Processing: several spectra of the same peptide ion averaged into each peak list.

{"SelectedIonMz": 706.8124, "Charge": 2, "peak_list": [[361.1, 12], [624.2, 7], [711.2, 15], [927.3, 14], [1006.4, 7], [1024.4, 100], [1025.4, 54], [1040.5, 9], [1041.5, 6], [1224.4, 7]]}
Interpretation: TSAEPSESDASFGK
How sure: 90%
Share of listed intensity explained: 94%
What each peak is: {"y10": 1024.4, "y10 13C": 1025.4, "y7": 711.2, "y9": 927.3, "a4": 361.1, "y12": 1224.4, "y6": 624.2, "y10-H2O": 1006.4}

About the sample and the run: This one is from Zea mays. Fragmented by HCD. Low-resolution MS/MS; allow 0.5 m/z on fragment masses.